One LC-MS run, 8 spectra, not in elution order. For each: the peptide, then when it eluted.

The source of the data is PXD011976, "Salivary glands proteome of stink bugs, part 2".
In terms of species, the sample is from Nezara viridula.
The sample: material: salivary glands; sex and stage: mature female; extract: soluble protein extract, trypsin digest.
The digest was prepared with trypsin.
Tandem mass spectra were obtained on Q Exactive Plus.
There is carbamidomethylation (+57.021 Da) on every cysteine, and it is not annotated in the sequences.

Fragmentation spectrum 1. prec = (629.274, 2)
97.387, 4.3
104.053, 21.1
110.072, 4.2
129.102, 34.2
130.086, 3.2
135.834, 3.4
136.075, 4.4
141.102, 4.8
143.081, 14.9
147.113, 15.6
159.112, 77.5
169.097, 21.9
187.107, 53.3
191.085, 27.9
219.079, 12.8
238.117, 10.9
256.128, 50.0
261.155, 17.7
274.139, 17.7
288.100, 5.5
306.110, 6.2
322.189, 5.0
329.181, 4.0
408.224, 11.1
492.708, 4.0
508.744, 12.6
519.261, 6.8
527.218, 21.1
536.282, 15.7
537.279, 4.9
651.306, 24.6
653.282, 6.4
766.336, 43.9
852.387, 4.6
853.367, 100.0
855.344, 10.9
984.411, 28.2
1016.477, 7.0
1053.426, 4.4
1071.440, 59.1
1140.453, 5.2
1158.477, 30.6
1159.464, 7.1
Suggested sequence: VSSMSN[Deamidated]DQFNK (prob. 99%)
Assignments: 104.053 = immonium M, 129.102 = y1-H2O, 130.086 = y1-NH3, 147.113 = y1, 159.112 = a2, 169.097 = b2-H2O, 187.107 = b2, 191.085 = internal SM-CO, 219.079 = internal SM, 256.128 = b3-H2O, 261.155 = y2, 274.139 = b3, 288.100 = internal SSM-H2O, 306.110 = internal SSM, 408.224 = y3, 492.708 = y8 2+, 519.261 = y4-NH3, 527.218 = y9-H2O 2+, 536.282 = y4, 651.306 = y5, 766.336 = y6, 853.367 = y7, 984.411 = y8, 1053.426 = y9-H2O, 1071.440 = y9, 1140.453 = y10-H2O, 1158.477 = y10
RT (min): 16.6

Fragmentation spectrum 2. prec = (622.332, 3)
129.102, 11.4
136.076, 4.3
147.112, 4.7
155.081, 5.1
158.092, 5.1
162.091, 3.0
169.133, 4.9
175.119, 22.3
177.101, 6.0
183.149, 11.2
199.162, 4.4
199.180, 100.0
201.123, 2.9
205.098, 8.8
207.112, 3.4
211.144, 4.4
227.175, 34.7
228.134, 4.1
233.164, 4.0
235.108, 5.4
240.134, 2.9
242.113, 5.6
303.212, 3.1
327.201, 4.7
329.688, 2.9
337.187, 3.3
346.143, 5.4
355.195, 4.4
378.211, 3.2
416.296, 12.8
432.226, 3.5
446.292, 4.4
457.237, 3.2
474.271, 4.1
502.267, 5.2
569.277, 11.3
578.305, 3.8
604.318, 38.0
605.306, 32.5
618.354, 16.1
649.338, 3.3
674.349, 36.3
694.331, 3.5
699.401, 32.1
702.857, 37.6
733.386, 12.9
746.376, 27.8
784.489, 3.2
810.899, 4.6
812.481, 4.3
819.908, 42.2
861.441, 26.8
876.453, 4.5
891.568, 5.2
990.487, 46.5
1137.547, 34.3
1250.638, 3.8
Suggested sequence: LIFSGPLFEQDSDLKR (prob. 99%)
Assignments: 155.081 = internal GP, 158.092 = y1-NH3, 175.119 = y1, 183.149 = internal PL-CO, 199.180 = a2, 207.112 = internal FS-CO, 211.144 = internal PL, 227.175 = b2, 235.108 = internal FS, 242.113 = internal SGP, 303.212 = y2, 355.195 = internal SGPL, 416.296 = y3, 569.277 = y9 2+, 618.354 = y5, 674.349 = y11 2+, 702.857 = y12 2+, 733.386 = y6, 746.376 = y13 2+, 810.899 = y14-H2O 2+, 819.908 = y14 2+, 861.441 = y7, 876.453 = y15 2+, 990.487 = y8, 1137.547 = y9, 1250.638 = y10
RT (min): 44.9

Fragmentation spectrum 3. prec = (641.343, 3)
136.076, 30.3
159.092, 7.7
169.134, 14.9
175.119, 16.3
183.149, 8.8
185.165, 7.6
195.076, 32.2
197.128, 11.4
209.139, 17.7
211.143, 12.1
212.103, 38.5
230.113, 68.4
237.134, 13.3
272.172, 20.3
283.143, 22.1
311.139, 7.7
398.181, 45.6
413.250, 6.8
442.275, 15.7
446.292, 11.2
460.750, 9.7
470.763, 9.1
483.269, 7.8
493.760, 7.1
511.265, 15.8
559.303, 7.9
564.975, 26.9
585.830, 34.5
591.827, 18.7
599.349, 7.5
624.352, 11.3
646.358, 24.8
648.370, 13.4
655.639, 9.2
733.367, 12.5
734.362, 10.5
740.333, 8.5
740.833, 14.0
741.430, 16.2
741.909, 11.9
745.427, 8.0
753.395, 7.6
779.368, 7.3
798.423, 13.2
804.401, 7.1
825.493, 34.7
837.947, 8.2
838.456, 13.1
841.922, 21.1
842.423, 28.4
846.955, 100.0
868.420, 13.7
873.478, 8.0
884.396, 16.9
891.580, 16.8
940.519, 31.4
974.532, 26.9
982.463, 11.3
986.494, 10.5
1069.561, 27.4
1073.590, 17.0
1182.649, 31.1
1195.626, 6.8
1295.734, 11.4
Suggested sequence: TQPNWILEN[Deamidated]GKPTPGLR (prob. 99%)
Assignments: 159.092 = immonium W, 175.119 = y1, 212.103 = b2-H2O, 230.113 = b2, 398.181 = internal PNW, 413.250 = y8 2+, 442.275 = y4, 470.763 = y9 2+, 511.265 = internal PNWI, 564.975 = y15 3+, 591.827 = y11 2+, 624.352 = internal PNWIL, 648.370 = y12 2+, 753.395 = internal PNWILE, 798.423 = y14 2+, 825.493 = y8, 837.947 = y15-H2O 2+, 838.456 = y15-H2O 2+ M+1, 846.955 = y15 2+, 940.519 = y9, 1069.561 = y10, 1182.649 = y11, 1295.734 = y12
RT (min): 34.2

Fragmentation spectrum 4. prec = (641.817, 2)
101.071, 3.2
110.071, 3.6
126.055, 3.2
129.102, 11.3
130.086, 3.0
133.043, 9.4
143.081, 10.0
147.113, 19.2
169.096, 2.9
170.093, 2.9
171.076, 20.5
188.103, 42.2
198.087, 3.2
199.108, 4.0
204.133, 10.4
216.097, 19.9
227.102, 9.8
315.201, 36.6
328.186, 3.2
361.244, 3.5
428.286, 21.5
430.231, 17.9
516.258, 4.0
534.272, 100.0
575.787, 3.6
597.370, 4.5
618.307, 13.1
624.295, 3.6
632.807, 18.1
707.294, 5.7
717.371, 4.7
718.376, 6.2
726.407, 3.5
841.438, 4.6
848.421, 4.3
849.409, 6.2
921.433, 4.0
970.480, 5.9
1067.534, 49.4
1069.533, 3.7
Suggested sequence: NTPEDEHVTIK (prob. 99%)
Assignments: 110.071 = immonium H, 129.102 = y1-H2O, 130.086 = y1-NH3, 147.113 = y1, 188.103 = a2, 198.087 = b2-H2O, 199.108 = internal TP, 216.097 = b2, 227.102 = internal PE, 361.244 = y3, 534.272 = y9 2+, 575.787 = y10-H2O 2+, 597.370 = y5, 632.807 = parent-H2O 2+, 707.294 = internal PEDEHV, 726.407 = y6, 841.438 = y7, 970.480 = y8, 1067.534 = y9
RT (min): 15.6

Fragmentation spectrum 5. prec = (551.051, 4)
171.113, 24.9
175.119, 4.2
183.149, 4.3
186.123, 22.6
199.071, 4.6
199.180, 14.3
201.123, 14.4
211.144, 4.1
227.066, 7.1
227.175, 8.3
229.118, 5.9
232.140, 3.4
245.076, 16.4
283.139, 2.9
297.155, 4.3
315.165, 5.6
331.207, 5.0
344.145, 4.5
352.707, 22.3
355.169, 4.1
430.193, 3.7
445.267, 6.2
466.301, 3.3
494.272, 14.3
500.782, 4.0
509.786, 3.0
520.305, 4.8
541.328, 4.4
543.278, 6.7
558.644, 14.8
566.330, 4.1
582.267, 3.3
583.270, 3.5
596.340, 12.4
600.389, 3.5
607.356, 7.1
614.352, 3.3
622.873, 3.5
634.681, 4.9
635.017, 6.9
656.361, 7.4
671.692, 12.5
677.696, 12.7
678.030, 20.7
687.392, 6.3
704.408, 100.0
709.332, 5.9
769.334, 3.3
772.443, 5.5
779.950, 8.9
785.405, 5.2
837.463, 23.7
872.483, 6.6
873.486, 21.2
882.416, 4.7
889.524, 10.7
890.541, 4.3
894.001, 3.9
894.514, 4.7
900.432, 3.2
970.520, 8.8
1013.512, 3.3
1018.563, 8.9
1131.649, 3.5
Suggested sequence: AVEDLN[Deamidated]GKELIEGKPLYVGR (prob. 99%)
Assignments: 171.113 = b2, 175.119 = y1, 183.149 = internal PL-CO, 186.123 = internal GK, 199.180 = internal LI-CO, 201.123 = internal VE-CO, 211.144 = internal PL, 227.066 = internal ED-H2O, 227.175 = internal LI, 229.118 = internal VE, 232.140 = y2, 245.076 = internal ED, 297.155 = internal GKE-H2O, 315.165 = internal GKE, 331.207 = y3, 344.145 = internal VED, 352.707 = y6 2+, 430.193 = internal N[Deamidated]GKE, 445.267 = y8 2+, 494.272 = y4, 500.782 = y9-H2O 2+, 509.786 = y9 2+, 520.305 = y14 3+, 558.644 = y15 3+, 566.330 = y10 2+, 596.340 = y16 3+, 607.356 = y5, 614.352 = y11-NH3 2+, 622.873 = y11 2+, 634.681 = y17 3+, 635.017 = y17 3+ M+1, 677.696 = y18 3+, 678.030 = y18 3+ M+1, 687.392 = y12 2+, 704.408 = y6, 779.950 = y14 2+, 837.463 = y15 2+, 889.524 = y8, 894.001 = y16 2+, 1018.563 = y9, 1131.649 = y10
RT (min): 35.3

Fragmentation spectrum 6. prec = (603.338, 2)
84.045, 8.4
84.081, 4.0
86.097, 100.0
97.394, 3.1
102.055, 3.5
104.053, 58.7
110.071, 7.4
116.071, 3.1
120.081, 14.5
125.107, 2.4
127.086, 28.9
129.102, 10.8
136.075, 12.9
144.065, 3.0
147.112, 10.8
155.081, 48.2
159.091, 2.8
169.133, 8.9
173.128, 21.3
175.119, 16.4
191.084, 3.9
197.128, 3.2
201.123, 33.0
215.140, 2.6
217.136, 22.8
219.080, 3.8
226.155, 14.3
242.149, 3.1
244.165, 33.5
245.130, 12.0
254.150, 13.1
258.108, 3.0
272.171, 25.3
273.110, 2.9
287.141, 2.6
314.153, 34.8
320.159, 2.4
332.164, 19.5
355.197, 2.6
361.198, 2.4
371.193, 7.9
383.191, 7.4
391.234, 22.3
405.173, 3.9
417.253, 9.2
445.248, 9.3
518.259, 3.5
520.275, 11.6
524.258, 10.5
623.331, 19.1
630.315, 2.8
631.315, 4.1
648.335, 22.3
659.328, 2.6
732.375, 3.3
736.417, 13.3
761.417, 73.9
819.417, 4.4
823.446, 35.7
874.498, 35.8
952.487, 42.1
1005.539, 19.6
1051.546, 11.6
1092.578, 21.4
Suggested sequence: LSMIIQEFPK (prob. 90%)
Assignments: 84.045 = immonium E-H2O, 84.081 = immonium K-NH3, 86.097 = immonium L/I, 102.055 = immonium E, 104.053 = immonium M, 120.081 = immonium F, 129.102 = y1-H2O, 147.112 = y1, 173.128 = a2, 191.084 = internal SM-CO, 201.123 = b2, 217.136 = internal MI-CO, 219.080 = internal SM, 226.155 = y2-H2O, 242.149 = internal IQ, 244.165 = y2, 245.130 = internal MI, 258.108 = internal QE, 314.153 = b3-H2O, 332.164 = b3, 371.193 = internal IQE, 391.234 = y3, 405.173 = internal QEF, 417.253 = a4, 445.248 = b4, 518.259 = internal IQEF, 520.275 = y4, 631.315 = y5-NH3, 648.335 = y5, 761.417 = y6, 874.498 = y7, 1005.539 = y8, 1092.578 = y9
RT (min): 41.3

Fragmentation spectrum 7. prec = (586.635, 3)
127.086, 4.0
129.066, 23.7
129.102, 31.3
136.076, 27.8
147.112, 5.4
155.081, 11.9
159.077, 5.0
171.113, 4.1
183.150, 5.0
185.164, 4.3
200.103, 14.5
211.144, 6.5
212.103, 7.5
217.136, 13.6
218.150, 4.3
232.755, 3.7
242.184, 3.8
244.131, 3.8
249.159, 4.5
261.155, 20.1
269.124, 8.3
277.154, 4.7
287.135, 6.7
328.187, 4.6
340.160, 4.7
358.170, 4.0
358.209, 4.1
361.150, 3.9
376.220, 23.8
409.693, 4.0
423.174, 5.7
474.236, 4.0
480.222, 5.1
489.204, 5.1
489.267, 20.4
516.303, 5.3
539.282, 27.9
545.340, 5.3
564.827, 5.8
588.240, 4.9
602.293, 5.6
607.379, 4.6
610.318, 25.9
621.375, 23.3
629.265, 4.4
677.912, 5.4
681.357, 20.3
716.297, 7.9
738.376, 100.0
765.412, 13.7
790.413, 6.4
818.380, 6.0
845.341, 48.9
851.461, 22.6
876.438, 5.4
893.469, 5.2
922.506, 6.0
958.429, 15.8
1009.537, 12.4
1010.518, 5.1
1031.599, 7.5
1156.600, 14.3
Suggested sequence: GAASAMIFSALGAAYGTAK (prob. 99%)
Assignments: 129.066 = b2, 129.102 = y1-H2O, 136.076 = immonium Y, 147.112 = y1, 159.077 = internal AS, 171.113 = internal LG, 200.103 = b3, 218.150 = y2, 269.124 = b4-H2O, 287.135 = b4, 340.160 = b5-H2O, 358.170 = b5, 358.209 = y4-H2O, 376.220 = y4, 539.282 = y5, 602.293 = b7, 610.318 = y6, 681.357 = y7, 738.376 = y8, 818.380 = b9-H2O, 851.461 = y9, 922.506 = y10, 1009.537 = y11, 1156.600 = y12
RT (min): 52.7

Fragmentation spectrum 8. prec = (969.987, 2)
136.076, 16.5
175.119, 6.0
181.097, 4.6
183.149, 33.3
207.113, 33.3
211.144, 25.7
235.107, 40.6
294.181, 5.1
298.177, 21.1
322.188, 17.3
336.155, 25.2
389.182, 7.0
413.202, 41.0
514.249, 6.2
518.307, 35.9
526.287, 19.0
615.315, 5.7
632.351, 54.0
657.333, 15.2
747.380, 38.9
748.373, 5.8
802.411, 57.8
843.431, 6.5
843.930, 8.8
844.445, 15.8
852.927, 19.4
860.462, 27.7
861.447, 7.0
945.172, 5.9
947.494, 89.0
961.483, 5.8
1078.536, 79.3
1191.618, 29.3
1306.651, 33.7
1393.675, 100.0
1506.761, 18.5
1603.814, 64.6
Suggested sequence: AYTPISDLMSLDNPVFR (prob. 99%)
Assignments: 136.076 = immonium Y, 175.119 = y1, 183.149 = internal PI-CO, 207.113 = a2, 211.144 = internal PI, 235.107 = b2, 298.177 = internal PIS, 322.188 = y2, 336.155 = b3, 413.202 = internal PISD, 518.307 = y4, 526.287 = internal PISDL, 615.315 = b6-H2O, 632.351 = y5, 747.380 = y6, 802.411 = y14 2+, 843.431 = b8-H2O, 843.930 = y15-H2O 2+, 852.927 = y15 2+, 860.462 = y7, 947.494 = y8, 1078.536 = y9, 1191.618 = y10, 1306.651 = y11, 1393.675 = y12, 1506.761 = y13, 1603.814 = y14
RT (min): 58.0